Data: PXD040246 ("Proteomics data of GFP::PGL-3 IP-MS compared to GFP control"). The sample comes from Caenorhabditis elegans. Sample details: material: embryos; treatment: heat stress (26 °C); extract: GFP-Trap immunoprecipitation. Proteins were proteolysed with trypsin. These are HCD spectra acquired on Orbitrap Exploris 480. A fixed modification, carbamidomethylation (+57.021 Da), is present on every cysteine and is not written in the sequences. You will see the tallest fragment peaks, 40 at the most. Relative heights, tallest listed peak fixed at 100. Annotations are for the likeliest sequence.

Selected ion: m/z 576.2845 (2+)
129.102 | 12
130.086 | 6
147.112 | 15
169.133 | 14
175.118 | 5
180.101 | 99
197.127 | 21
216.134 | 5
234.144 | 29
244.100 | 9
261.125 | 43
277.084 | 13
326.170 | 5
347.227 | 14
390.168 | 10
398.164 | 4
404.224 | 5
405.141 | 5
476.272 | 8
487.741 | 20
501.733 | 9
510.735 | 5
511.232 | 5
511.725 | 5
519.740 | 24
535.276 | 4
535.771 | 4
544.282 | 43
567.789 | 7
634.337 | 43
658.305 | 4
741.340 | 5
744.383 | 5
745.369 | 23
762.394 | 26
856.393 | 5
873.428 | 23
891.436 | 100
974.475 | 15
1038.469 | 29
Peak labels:
129.10	y1-H2O
130.09	y1-NH3
147.11	y1
197.13	b2-CH4SO
216.13	y2-H2O
234.14	y2
261.13	b2
277.08	internal M[+15.9949]E
326.17	b3-CH4SO
347.23	y3
390.17	b3
405.14	internal M[+15.9949]EQ
476.27	y4
487.74	y9-CH4SO^2
510.74	y9-H2O^2
511.23	y9-H2O^2 13C
519.74	y9^2
544.28	precursor-CH4SO^2
634.34	y6
741.34	b7-CH4SO
744.38	y7-H2O
745.37	y7-NH3
762.39	y7
873.43	y8-H2O
891.44	y8
974.48	y9-CH4SO
1038.47	y9
Likeliest peptide: IM[+15.9949]EQGTELSK
P(correct): 0.99
Alternatives: n/a
From protein: CCR4-NOT transcription complex subunit 9 (ntl-9, Q18224); Position in protein: 182-191; Protein's organism: Caenorhabditis elegans; Order not shown by the fragments: G5-T6